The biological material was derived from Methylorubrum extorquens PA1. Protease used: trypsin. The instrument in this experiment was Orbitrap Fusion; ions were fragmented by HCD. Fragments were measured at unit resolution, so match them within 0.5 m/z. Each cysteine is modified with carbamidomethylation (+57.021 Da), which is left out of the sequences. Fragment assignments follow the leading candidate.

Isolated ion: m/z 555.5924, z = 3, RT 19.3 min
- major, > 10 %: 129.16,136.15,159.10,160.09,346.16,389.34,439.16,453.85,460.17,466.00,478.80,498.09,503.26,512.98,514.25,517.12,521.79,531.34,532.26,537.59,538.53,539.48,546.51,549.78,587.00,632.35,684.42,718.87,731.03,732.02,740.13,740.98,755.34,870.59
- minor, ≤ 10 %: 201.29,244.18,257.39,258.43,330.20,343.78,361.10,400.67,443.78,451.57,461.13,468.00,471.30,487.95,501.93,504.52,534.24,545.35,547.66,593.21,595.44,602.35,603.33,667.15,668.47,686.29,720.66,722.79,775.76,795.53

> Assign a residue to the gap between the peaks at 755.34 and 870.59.
The spacing comes out at 115.25. That corresponds to aspartate (D), residue mass 115.03.

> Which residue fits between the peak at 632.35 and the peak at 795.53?
The peaks are 163.18 apart, matching tyrosine (Y) with residue mass 163.06.

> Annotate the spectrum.
y_3+ +GNR (346.16); y_4+ +N (460.17); y_5+ +A (531.34); y_6+ +T (632.35); y_7+ +Y (795.53); y_13++ (740.13); b_6+ (684.42); b_7+ +A (755.34); b_8+ +D (870.59); y_5-NH3+ (514.25); y_13-H2O++ (731.03); a_2+ (159.10); precursor-H2O+++ (549.78); immonium Y (136.15); y_4+ isotope (461.13); y_5+ isotope (532.26)

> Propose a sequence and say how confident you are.
1. SVPREDADYTANGNR (confidence 99%)

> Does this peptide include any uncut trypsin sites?
1 altogether: after R4.

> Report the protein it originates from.
D-cysteine desulfhydrase family protein (KEC54_13240, A0AAX3WP18), residues 104 to 118; the same sequence is also encoded elsewhere (other genes: 2).

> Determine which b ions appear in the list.
b6, b7 and b8.

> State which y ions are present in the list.
y3, y4, y5, y6, y7 and y13.